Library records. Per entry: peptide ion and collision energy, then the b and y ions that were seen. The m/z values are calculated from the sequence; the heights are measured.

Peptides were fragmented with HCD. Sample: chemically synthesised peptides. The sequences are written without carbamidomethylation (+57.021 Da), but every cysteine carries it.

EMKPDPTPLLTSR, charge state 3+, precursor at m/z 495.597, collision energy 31
686.420 : 999 (y6); 476.283 : 937 (y4); 343.713 : 438 (y6^2); 363.199 : 437 (y3); 589.367 : 435 (y5);
175.119 : 206 (y1); 601.265 : 93 (b5); 698.318 : 79 (b6); 799.365 : 79 (b7); 486.238 : 64 (b4);
262.151 : 41 (y2); 301.136 : 28 (b5^2); 612.851 : 24 (y11^2); 787.467 : 22 (y7); 505.255 : 18 (b9^2);
238.645 : 17 (y4^2); 612.321 : 15 (b11^2); 678.371 : 14 (y12^2); 243.623 : 10 (b4^2); 1009.502 : 5 (b9);
448.713 : 5 (b8^2); 548.803 : 4 (y10^2); 394.237 : 4 (y7^2); 884.520 : 3 (y8); 500.277 : 3 (y9^2);
896.418 : 2 (b8)

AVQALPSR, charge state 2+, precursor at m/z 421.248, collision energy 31
543.325 : 999 (y5); 359.204 : 973 (y3); 671.383 : 877 (y6); 175.119 : 601 (y1); 171.113 : 479 (b2);
472.288 : 399 (y4); 299.171 : 321 (b3); 370.208 : 149 (b4); 262.151 : 117 (y2); 272.166 : 88 (y5^2);
236.648 : 69 (y4^2); 336.195 : 51 (y6^2); 483.293 : 33 (b5); 385.730 : 13 (y7^2)

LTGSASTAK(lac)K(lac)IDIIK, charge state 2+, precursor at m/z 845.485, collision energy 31
147.113 : 999 (y1); 430.230 : 843 (b5); 1173.709 : 587 (y9); 1001.624 : 419 (y7); 1260.741 : 397 (y10);
215.139 : 363 (b2); 801.508 : 339 (y6); 260.197 : 337 (y2); 545.293 : 299 (b10^2); 1475.832 : 295 (y13);
488.308 : 293 (y4); 373.281 : 210 (y3); 889.463 : 207 (b9); 1418.810 : 198 (y12); 536.834 : 182 (y8^2);
601.392 : 176 (y5); 1072.661 : 118 (y8); 1331.778 : 89 (y11); 1576.879 : 42 (y14); 666.393 : 15 (y11^2)

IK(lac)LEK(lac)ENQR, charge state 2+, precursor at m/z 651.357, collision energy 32
988.506 : 999 (y7); 314.207 : 659 (b2); 875.422 : 489 (y6); 175.119 : 343 (y1); 746.379 : 300 (y5);
594.815 : 221 (y8^2); 417.220 : 153 (y3); 546.263 : 147 (y4); 443.250 : 115 (b6^2); 427.292 : 84 (b3);
885.493 : 82 (b6); 1188.622 : 74 (y8); 500.271 : 54 (b7^2); 556.334 : 45 (b4); 303.178 : 27 (y2);
373.693 : 9 (y5^2); 1127.594 : 5 (b8)

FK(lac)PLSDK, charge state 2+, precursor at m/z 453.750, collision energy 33
559.309 : 999 (y5); 349.172 : 502 (y3); 462.256 : 147 (y4); 348.192 : 146 (b2); 147.113 : 130 (y1);
262.140 : 112 (y2); 759.425 : 74 (y6); 280.158 : 25 (y5^2); 380.216 : 21 (y6^2); 445.245 : 18 (b3);
558.329 : 3 (b4)

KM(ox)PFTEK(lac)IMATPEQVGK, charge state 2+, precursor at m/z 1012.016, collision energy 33
657.357 : 999 (y6); 960.482 : 606 (y9); 1073.566 : 437 (y10); 1747.894 : 374 (y15); 204.134 : 362 (y2);
758.404 : 278 (y7); 829.441 : 262 (y8); 276.138 : 259 (b2); 1402.725 : 246 (y12); 303.203 : 241 (y3);
1273.682 : 211 (y11); 1366.675 : 191 (b11); 1063.549 : 164 (b8); 147.113 : 159 (y1); 1503.772 : 149 (y13);
874.450 : 111 (y15^2); 431.261 : 76 (y4)

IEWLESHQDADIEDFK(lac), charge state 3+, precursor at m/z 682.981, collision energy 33
243.134 : 999 (b2); 902.905 : 562 (y14^2); 809.865 : 454 (y13^2); 1024.447 : 397 (y8); 1152.505 : 362 (y9);
645.286 : 320 (y10^2); 753.323 : 301 (y12^2); 429.213 : 287 (b3); 688.802 : 281 (y11^2); 1376.596 : 267 (y11);
1289.564 : 220 (y10); 967.426 : 211 (y15^2); 110.071 : 193 (y1^2); 1505.639 : 181 (y12)

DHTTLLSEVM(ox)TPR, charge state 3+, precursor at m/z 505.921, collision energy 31
175.119 : 999 (y1); 520.255 : 908 (y4); 272.172 : 653 (y2); 835.398 : 633 (y7); 373.219 : 511 (y3);
768.389 : 476 (b7); 568.273 : 454 (b5); 253.093 : 442 (b2); 619.323 : 437 (y5); 681.357 : 346 (b6);
455.188 : 279 (b4); 310.165 : 238 (y5^2); 748.366 : 211 (y6); 897.431 : 187 (b8); 384.698 : 150 (b7^2);
449.219 : 145 (b8^2); 354.141 : 94 (b3); 531.287 : 91 (y9^2); 418.203 : 80 (y7^2); 228.098 : 59 (b4^2);
127.050 : 46 (b2^2); 581.810 : 40 (y10^2); 1244.583 : 28 (b11); 374.687 : 20 (y6^2); 498.753 : 19 (b9^2);
996.500 : 13 (b9); 260.631 : 10 (y4^2)